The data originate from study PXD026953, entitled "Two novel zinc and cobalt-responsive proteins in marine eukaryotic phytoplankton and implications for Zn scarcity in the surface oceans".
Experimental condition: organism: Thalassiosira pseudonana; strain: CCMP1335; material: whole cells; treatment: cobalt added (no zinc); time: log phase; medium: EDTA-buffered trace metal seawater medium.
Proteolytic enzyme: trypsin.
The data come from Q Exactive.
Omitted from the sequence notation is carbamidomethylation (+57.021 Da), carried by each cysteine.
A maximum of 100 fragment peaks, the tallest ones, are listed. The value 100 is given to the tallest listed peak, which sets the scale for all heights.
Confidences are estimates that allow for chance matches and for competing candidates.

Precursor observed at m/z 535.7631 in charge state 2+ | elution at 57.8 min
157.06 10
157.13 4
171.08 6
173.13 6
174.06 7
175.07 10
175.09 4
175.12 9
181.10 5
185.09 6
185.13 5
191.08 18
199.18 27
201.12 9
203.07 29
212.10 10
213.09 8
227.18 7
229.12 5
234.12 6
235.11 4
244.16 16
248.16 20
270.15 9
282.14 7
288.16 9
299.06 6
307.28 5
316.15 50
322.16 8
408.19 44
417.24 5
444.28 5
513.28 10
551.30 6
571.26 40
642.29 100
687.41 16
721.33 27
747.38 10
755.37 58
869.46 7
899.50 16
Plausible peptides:
- SDLLAYCTK | 0.99
PTMs: only the fixed ones; Elemental formula: C46H75N11O16S; Error: +0.2 ppm; Explained intensity: 63%; Backbone bonds with an ion: 6 of 8; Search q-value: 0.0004; Source protein: Argininosuccinate synthase (ASSY, B5YLI4); Measured neutral mass: 1069.512 Da; Residues the ladder does not order: S1-D2, T8-K9
What each peak is: y2+ +TK 248.16; y3+ +C 408.19; y4+ +Y 571.26; y5+ +A 642.29; y6+ +L 755.37; b2+ +SD 203.07; b3+ +L 316.15; a2+ 175.07; a3+ 288.16; LA-CO internal 157.13; LA internal 185.13; LL-CO internal 199.18; DL-CO internal 201.12; LL internal 227.18; DL internal 229.12; AY internal 235.11